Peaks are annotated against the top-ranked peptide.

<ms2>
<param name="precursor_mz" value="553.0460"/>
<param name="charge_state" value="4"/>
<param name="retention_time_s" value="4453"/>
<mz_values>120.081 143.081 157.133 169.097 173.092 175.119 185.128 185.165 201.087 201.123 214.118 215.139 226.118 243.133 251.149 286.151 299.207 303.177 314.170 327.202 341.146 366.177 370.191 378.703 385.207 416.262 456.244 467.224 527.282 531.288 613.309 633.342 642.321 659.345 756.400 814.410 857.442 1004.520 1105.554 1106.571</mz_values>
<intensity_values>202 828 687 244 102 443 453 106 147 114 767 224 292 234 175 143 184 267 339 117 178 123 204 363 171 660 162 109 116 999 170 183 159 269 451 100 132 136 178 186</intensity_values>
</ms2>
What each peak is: 175.119 = y1, 303.177 = y2, 416.262 = y3, 531.288 = y4, 659.345 = y5, 756.400 = y6, 378.703 = y6++, 857.442 = y7, 1004.520 = y8, 1105.554 = y9, 143.081 = b2, 214.118 = b3, 327.202 = b4, 456.244 = b5, 527.282 = b6, 286.151 = y2-NH3, 642.321 = y5-NH3, 370.191 = y6-NH3++, 299.207 = a4, 157.133 = int(AL-CO), 173.092 = int(EA-CO), 185.128 = int(AL), 201.087 = int(EA), 215.139 = int(LE-CO), 226.118 = int(PQ), 243.133 = int(LE), 251.149 = int(LH), 314.170 = int(ALE), 341.146 = int(PQD), 366.177 = int(DLH), 385.207 = int(AALE), 467.224 = int(DLHT), 120.081 = imm. F, 1106.571 = y9 iso1
Suggested sequence: AAALEALVDLHTFTPQDLQR
Match probability: 99%
Modifications: none; Chemical formula: C98H157N27O31; Precursor mass error: +0.5 ppm; Explained intensity: 92%; Bond coverage: 14 of 19; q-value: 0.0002

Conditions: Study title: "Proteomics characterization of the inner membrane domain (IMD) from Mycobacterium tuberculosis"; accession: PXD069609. Taxonomy: Mycobacterium tuberculosis TBR27. Experimental condition: material: inner membrane domain fraction; medium: Middlebrook 7H9 with OADC. Proteins were proteolysed with trypsin. Data acquired on Q Exactive.